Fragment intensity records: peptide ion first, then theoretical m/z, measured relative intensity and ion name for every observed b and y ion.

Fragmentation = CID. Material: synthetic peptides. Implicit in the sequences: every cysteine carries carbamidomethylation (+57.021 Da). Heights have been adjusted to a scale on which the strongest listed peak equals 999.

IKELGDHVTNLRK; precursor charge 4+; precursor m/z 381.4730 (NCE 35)
147.1128, 75 (y1)
208.6526, 19 (y3(2+))
242.1863, 57 (b2)
244.1572, 19 (y6(3+))
289.8435, 189 (y7(3+))
303.2139, 57 (y2)
316.1979, 94 (y5(2+))
328.6843, 38 (b6(2+))
347.1930, 94 (y9(3+))
365.7321, 189 (y6(2+))
369.8646, 151 (b10(3+))
371.2289, 57 (b3)
397.2138, 57 (b7(2+))
416.2980, 434 (y3)
427.9019, 113 (y11(3+))
434.2616, 170 (y7(2+))
446.7480, 38 (b8(2+))
459.5930, 320 (b12(3+))
470.6002, 999 (y12(3+))
484.3130, 57 (b4)
491.7751, 57 (y8(2+))
497.2718, 57 (b9(2+))
520.2858, 207 (y9(2+))
530.3409, 38 (y4)
554.2933, 38 (b10(2+))
576.8278, 57 (y10(2+))
631.3886, 75 (y5)
641.3491, 132 (y11(2+))
656.3614, 19 (b6)

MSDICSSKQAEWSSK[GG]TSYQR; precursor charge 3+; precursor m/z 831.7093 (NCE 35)
303.1775, 90 (y2)
327.6639, 10 (y5(2+))
334.1067, 130 (b3)
447.1908, 80 (b4)
448.7329, 70 (y6(2+))
455.1939, 20 (b8(2+))
466.2408, 190 (y3)
492.2489, 120 (y7(2+))
519.2231, 20 (b9(2+))
535.7649, 180 (y8(2+))
553.2729, 539 (y4)
554.7417, 150 (b10(2+))
607.2214, 80 (b5)
619.2630, 40 (b11(2+))
628.8046, 390 (y9(2+))
654.3206, 999 (y5)
693.3259, 40 (y10(2+))
694.2535, 80 (b6)
712.3027, 210 (b12(2+))
728.8444, 80 (y11(2+))
755.8187, 90 (b13(2+))
781.2855, 150 (b7)
792.8737, 40 (y12(2+))
799.3347, 190 (b14(2+))
856.9212, 90 (y13(2+))
896.4584, 260 (y6)
900.4372, 160 (y14(2+))
909.3805, 50 (b8)
920.4036, 230 (b15(2+))
943.9532, 300 (y15(2+))
970.9275, 180 (b16(2+))
983.4905, 460 (y7)
1014.4435, 160 (b17(2+))
1023.9685, 889 (y16(2+))
1037.4391, 90 (b9)
1070.5225, 500 (y8)
1080.5106, 180 (y17(2+))
1095.9752, 110 (b18(2+))
1108.4762, 130 (b10)
1138.0240, 100 (y18(2+))
1160.0044, 110 (b19(2+))
1181.5400, 200 (y19(2+))
1237.5188, 360 (b11)
1256.6018, 120 (y9)
1385.6444, 30 (y10)
1423.5980, 190 (b12)
1510.6301, 70 (b13)
1584.7401, 10 (y12)
1597.6621, 30 (b14)

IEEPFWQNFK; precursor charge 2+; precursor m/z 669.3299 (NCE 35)
243.1339, 210 (b2)
294.1812, 30 (y2)
372.1765, 240 (b3)
408.2242, 100 (y3)
435.2189, 30 (y6(2+))
469.2293, 20 (b4)
483.7452, 110 (y7(2+))
536.2827, 80 (y4)
548.2665, 200 (y8(2+))
612.7878, 60 (y9(2+))
616.2977, 60 (b5)
722.3621, 90 (y5)
802.3770, 60 (b6)
869.4304, 30 (y6)
930.4356, 40 (b7)
966.4832, 999 (y7)
1044.4785, 30 (b8)
1095.5258, 390 (y8)
1191.5470, 50 (b9)
1224.5684, 20 (y9)

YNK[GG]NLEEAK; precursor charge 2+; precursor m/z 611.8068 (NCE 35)
218.1499, 410 (y2)
278.1135, 150 (b2)
295.1632, 20 (y5(2+))
347.1925, 260 (y3)
374.1928, 20 (b5(2+))
438.7141, 60 (b6(2+))
473.2536, 509 (y7(2+))
476.2351, 380 (y4)
503.2354, 190 (b7(2+))
520.2514, 410 (b3)
530.2751, 480 (y8(2+))
538.7540, 30 (b8(2+))
589.3192, 809 (y5)
634.2944, 100 (b4)
703.3621, 999 (y6)
747.3784, 190 (b5)
876.4210, 240 (b6)
945.5000, 759 (y7)
1005.4636, 380 (b7)
1059.5430, 130 (y8)
1076.5007, 360 (b8)

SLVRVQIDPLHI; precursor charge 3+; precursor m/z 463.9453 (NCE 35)
201.1234, 110 (b2)
228.6501, 40 (b4(2+))
240.1525, 10 (y4(2+))
300.1918, 10 (b3)
342.2136, 50 (b6(2+))
398.7556, 50 (b7(2+))
418.2372, 20 (y7(2+))
456.2929, 50 (b4)
479.2976, 80 (y4)
545.8220, 100 (y9(2+))
594.3246, 60 (y5)
595.3562, 999 (y10(2+))
629.8669, 40 (b11(2+))
651.8983, 20 (y11(2+))
683.4199, 40 (b6)
707.4086, 40 (y6)
796.5040, 20 (b7)

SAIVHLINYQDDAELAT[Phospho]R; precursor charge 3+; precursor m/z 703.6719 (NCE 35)
214.0887, 10 (y3(2+))
254.6475, 30 (b5(2+))
270.6307, 20 (y4(2+))
272.1605, 70 (b3)
311.1896, 50 (b6(2+))
335.1520, 70 (y5(2+))
356.1330, 60 (y2)
367.7316, 20 (b7(2+))
370.6706, 40 (y6(2+))
371.2289, 60 (b4)
424.7531, 60 (b8(2+))
427.1701, 230 (y3)
428.1840, 70 (y7(2+))
485.6975, 130 (y8(2+))
506.2847, 140 (b9(2+))
508.2878, 70 (b5)
540.2542, 470 (y4)
549.7268, 120 (y9(2+))
570.3140, 270 (b10(2+))
621.3719, 220 (b6)
627.8275, 290 (b11(2+))
631.2585, 170 (y10(2+))
669.2968, 170 (y5)
685.3409, 999 (b12(2+))
688.2799, 390 (y11(2+))
720.8595, 200 (b13(2+))
734.4559, 430 (b7)
740.3339, 190 (y6)
744.8220, 70 (y12(2+))
785.3808, 430 (b14(2+))
801.3640, 50 (y13(2+))
841.9229, 370 (b15(2+))
848.4988, 270 (b8)
855.3608, 170 (y7)
869.8934, 150 (y14(2+))
877.4414, 120 (b16(2+))
919.4277, 140 (y15(2+))
967.9484, 50 (b17(2+))
970.3878, 490 (y8)
975.9697, 40 (y16(2+))
1011.5622, 130 (b9)
1098.4463, 30 (y9)
1139.6207, 60 (b10)
1254.6477, 10 (b11)
1261.5096, 30 (y10)

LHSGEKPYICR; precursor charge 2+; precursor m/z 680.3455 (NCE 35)
251.1503, 518 (b2)
335.1496, 169 (y2)
338.1823, 84 (b3)
395.2037, 12 (b4)
418.7260, 24 (y6(2+))
448.2337, 24 (y3)
524.2463, 289 (b5)
555.2740, 602 (y9(2+))
593.2897, 36 (b10(2+))
611.2970, 36 (y4)
623.8035, 614 (y10(2+))
652.3413, 313 (b6)
708.3497, 879 (y5)
836.4447, 373 (y6)
912.4574, 36 (b8)
965.4873, 60 (y7)
1022.5088, 470 (y8)
1025.5415, 180 (b9)
1109.5408, 999 (y9)
1185.5721, 60 (b10)

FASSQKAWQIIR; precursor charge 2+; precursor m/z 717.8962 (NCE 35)
219.1128, 40 (b2)
288.2030, 110 (y2)
306.1448, 40 (b3)
393.1768, 20 (b4)
401.2871, 110 (y3)
457.7822, 60 (y7(2+))
521.2354, 110 (b5)
521.8115, 40 (y8(2+))
529.3456, 270 (y4)
565.3275, 140 (y9(2+))
574.2984, 30 (b10(2+))
608.8435, 529 (y10(2+))
644.3621, 170 (y11(2+))
649.3304, 90 (b6)
786.4621, 999 (y6)
906.4468, 110 (b8)
914.5571, 500 (y7)
1034.5054, 50 (b9)
1042.6156, 160 (y8)
1129.6477, 80 (y9)
1147.5895, 60 (b10)
1216.6797, 80 (y10)
1260.6736, 100 (b11)

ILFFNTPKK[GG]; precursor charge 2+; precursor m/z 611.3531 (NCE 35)
227.1754, 280 (b2)
261.1557, 110 (y1)
294.1792, 30 (y4(2+))
351.2007, 20 (y5(2+))
374.2438, 190 (b3)
389.2507, 170 (y2)
424.7349, 30 (y6(2+))
481.2789, 120 (b8(2+))
486.3035, 519 (y3)
498.2691, 869 (y7(2+))
521.3123, 90 (b4)
554.8111, 430 (y8(2+))
587.3511, 330 (y4)
635.3552, 60 (b5)
701.3940, 529 (y5)
736.4028, 100 (b6)
833.4556, 50 (b7)
848.4625, 609 (y6)
961.5505, 40 (b8)
995.5309, 999 (y7)
1108.6150, 30 (y8)

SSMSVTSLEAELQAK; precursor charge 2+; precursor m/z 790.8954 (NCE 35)
346.2085, 120 (y3)
393.1439, 30 (b4)
459.2926, 290 (y4)
492.2122, 80 (b5)
545.2930, 10 (y10(2+))
588.3351, 260 (y5)
593.2599, 60 (b6)
594.8271, 20 (y11(2+))
659.3723, 410 (y6)
680.2920, 40 (b7)
703.8634, 50 (y13(2+))
747.3795, 30 (y14(2+))
901.4989, 300 (y8)
922.4186, 80 (b9)
988.5309, 460 (y9)
993.4557, 70 (b10)
1089.5786, 999 (y10)
1122.4983, 140 (b11)
1188.6471, 90 (y11)
1235.5824, 110 (b12)
1275.6791, 90 (y12)
1363.6410, 140 (b13)
1434.6781, 90 (b14)